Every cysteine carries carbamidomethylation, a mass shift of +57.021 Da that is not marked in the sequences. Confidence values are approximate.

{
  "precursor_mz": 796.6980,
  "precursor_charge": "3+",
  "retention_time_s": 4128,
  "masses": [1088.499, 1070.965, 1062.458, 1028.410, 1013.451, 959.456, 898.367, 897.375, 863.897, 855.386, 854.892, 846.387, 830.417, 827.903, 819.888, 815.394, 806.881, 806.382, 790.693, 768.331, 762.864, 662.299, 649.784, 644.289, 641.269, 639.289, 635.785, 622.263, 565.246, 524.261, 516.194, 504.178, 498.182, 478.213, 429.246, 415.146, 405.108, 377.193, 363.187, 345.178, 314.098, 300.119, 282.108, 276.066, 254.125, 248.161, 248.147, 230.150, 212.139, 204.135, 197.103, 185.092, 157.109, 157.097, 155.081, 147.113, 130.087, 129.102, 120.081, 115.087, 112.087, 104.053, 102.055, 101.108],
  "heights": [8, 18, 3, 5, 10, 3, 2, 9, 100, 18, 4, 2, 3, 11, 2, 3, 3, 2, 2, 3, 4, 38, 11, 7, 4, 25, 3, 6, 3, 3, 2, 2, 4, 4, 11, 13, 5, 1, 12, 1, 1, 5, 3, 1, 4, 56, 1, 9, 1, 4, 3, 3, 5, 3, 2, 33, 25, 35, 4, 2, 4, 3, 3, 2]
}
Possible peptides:
* RGYFDEEMNRILSDPSDDTK (very high)
Modified residues: none
Chemical formula: C100H154N28O38S
Theoretical neutral mass: 2387.0700 Da
Cleavages seen: 15 of 19
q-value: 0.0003
Source protein: Plectin (Plec, Q9QXS1)
Protein positions: 2976-2995
Species: Mus musculus
Measured neutral mass: 2387.072 Da
Order taken from the database: R1-Y3, N9-R10
Identified fragments: {"immonium K": 101.108, "immonium E": 102.055, "immonium M": 104.053, "immonium R-NH3": 112.087, "immonium F": 120.081, "y1-H2O": 129.102, "y1-NH3": 130.087, "y1": 147.113, "int PS-CO": 157.097, "int PS": 185.092, "b2-NH3": 197.103, "y2-H2O": 230.150, "y2": 248.161, "int SDP-H2O": 282.108, "int SDP": 300.119, "y3-H2O": 345.178, "y3": 363.187, "b3": 377.193, "int DPSD": 415.146, "y4": 478.213, "int EEMN": 504.178, "int PSDDT": 516.194, "b4": 524.261, "y5": 565.246, "b5-NH3": 622.263, "b5": 639.289, "b10-NH3 2+": 641.269, "y6-H2O": 644.289, "b10 2+": 649.784, "y6": 662.299, "b12 2+": 762.864, "b6": 768.331, "precursor-H2O 3+": 790.693, "b13 2+": 806.382, "b13 2+ isotope": 806.881, "b14-H2O 2+": 854.892, "b14-NH3 2+": 855.386, "b14 2+": 863.897, "b7": 897.375, "b17 2+": 1013.451, "b8": 1028.410, "b18-NH3 2+": 1062.458, "b18 2+": 1070.965}

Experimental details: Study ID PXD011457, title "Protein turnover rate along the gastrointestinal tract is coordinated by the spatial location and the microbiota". The specimen is from Mus musculus. Sample details: fraction: SAX fraction pH 3. Proteolytic enzyme: trypsin. Fragmentation was carried out by HCD.